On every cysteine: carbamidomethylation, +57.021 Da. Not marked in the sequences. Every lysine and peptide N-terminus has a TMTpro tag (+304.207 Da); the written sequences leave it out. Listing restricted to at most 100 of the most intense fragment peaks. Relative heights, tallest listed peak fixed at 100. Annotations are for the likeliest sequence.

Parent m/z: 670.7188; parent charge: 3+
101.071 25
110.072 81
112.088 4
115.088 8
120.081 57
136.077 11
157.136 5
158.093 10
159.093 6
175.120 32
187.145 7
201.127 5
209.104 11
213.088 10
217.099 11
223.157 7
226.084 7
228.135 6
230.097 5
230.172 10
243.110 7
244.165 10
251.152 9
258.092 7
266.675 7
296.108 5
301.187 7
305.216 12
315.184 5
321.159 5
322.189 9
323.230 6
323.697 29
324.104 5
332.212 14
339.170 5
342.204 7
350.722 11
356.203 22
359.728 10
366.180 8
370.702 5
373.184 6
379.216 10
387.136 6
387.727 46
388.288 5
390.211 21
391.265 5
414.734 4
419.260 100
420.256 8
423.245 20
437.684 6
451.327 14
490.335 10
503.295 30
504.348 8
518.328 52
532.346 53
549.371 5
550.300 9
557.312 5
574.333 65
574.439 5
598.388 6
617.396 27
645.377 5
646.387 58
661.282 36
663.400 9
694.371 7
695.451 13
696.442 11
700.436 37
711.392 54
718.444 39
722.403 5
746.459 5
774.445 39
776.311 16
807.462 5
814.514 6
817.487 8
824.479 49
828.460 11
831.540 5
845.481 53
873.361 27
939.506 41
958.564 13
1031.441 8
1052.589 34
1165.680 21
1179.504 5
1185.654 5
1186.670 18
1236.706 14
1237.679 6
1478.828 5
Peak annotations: 101.071 imm(Q) | 110.072 imm(H) | 112.088 imm(R-NH3) | 158.093 y1-NH3 | 175.120 y1 | 209.104 int. HA | 223.157 int. LH-CO | 228.135 int. LN | 243.110 int. NQ | 251.152 int. LH | 305.216 tag ion | 322.189 int. LHA | 342.204 int. LLD | 356.203 y7²⁺ | 366.180 int. DLH | 373.184 y4-NH3 | 390.211 y4 | 391.265 a1 | 419.260 b1 | 503.295 y5 | 504.348 a2 | 532.346 b2 | 557.312 y6-NH3 | 574.333 y6 | 646.387 b3 | 694.371 y7-NH3 | 711.392 y7 | 774.445 b4 | 817.487 a5 | 824.479 y8 | 828.460 b5-NH3 | 845.481 b5 | 939.506 y9 | 958.564 b6 | 1052.589 y10 | 1165.680 y11 | 1186.670 b8 | 1236.706 y12 | 1478.828 y14
Matches:
1. NLNQALLDLHALGSAR, high
Modified residues: only the fixed ones; Formula: C81[13C]7H149N25[15N]2O26; Calculated mass: 2009.1343 Da; Precursor mass error: +0.2 ppm; Explained intensity: 56%; Residues the ladder does not order: G13-A15

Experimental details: Species: Mus musculus. Conditions of this sample: material: medial prefrontal cortex. Digestion enzyme: trypsin. Instrument = Orbitrap Fusion Lumos.